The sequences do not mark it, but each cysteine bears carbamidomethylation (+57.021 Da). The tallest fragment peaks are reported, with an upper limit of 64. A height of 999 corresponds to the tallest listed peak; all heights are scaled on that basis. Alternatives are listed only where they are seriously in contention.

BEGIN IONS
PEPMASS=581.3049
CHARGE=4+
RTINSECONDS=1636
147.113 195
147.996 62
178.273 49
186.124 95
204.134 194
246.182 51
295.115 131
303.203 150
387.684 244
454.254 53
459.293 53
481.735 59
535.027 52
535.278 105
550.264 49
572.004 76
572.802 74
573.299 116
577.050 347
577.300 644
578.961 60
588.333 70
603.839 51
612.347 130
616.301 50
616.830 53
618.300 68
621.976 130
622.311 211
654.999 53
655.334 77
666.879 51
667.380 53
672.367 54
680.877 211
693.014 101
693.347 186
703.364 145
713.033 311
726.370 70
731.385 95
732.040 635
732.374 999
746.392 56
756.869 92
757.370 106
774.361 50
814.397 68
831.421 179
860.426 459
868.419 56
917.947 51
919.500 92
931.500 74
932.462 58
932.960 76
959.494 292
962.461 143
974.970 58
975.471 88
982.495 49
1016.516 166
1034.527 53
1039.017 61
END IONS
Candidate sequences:
* KGPSLQQRNLTHMQDEVNVK	99%
Modified residues: none | Calculated mass: 2321.1910 Da | Precursor error: -0.2 ppm | Precursor neutral mass: 2321.190 Da | Residues whose order the peaks leave open: P3-T11
Peaks accounted for: y1 147.113, y2 246.182, y4 459.293, y5 588.333, y6 703.364, y7 831.421, y8 962.461, y8^2 481.735, y9^2 550.264, y18^3 713.033, y18^4 535.027, y19^3 732.040, b2 186.124, b11^2 612.347, b12^2 680.877, b12^3 454.254, b13^2 746.392, b15^3 578.961, b16^2 932.462, b16^3 621.976, b17^3 654.999, b18^2 1039.017, b18^3 693.014, y7-NH3 814.397, b11-NH3^2 603.839, b12-NH3^2 672.367, prec-NH3^4 577.050, y18^4 13C 535.278, prec-NH3^4 13C 577.300, b16^3 13C 622.311, b17^3 13C 655.334, b18^3 13C 693.347, y19^3 13C 732.374, b16^2 13C 932.960
Likely co-fragmented peptide: RANEFLEVGK (2+, m/z 581.81): y2 204.134, y3 303.203, b5 618.300, b6 731.385, b7 860.426, b8 959.494, b9 1016.516

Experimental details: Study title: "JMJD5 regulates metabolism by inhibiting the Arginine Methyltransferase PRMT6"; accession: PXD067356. The study covers Homo sapiens and Mus musculus. Sample details: genotype: JMJD5 catalytically dead mutant. The protease used was trypsin. Fragmentation by HCD; spectra measured on Orbitrap Fusion Lumos.